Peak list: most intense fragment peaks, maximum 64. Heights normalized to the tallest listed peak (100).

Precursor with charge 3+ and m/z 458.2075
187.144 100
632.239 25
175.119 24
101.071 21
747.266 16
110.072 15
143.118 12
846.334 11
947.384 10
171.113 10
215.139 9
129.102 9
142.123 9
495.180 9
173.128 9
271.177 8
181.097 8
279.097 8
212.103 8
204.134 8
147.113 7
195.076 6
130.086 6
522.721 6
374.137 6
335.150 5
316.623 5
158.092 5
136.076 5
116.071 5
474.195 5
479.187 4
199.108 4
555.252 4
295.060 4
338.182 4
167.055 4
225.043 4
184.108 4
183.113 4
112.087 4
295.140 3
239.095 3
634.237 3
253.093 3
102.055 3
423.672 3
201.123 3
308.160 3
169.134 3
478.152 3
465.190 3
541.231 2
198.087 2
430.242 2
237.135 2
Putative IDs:
  TINPTVDHC[+57.0215]C[+57.0215]R 99%
Modifications: carbamidomethylation on C9 and carbamidomethylation on C10
Elemental formula: C54H89N19O19S2
Bonds covered: 9 of 10
Protein: Afamin (Afm, P36953)
Residues: 490-500
Measured neutral mass: 1371.601 Da
Residues whose order the peaks leave open: T1-I2
Annotated peaks: 110.072: Imm-H; 112.087: Imm-R-NH3; 158.092: y1-NH3+; 171.113: internal-PT-CO; 173.128: internal-TV-CO; 175.119: y1+; 181.097: internal-PT-H2O; 183.113: internal-TV-H2O; 184.108: internal-NP-CO; 187.144: a2+; 199.108: internal-PT; 201.123: internal-TV; 212.103: internal-NP; 215.139: b2+; 253.093: internal-DH; 316.623: y4++; 335.150: y2+; 374.137: y5++; 423.672: y6++; 465.190: y7-H2O++; 474.195: y7++; 478.152: y3-NH3+; 495.180: y3+; 522.721: y8++; 632.239: y4+; 747.266: y5+; 846.334: y6+; 947.384: y7+

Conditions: Sample organism: Rattus norvegicus. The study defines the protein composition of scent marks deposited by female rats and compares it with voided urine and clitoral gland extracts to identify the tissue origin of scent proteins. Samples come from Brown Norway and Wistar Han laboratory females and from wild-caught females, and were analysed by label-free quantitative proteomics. Conditions of this sample: method: nanoLC-MS/MS, data-dependent acquisition, label-free. The digesting enzyme was trypsin.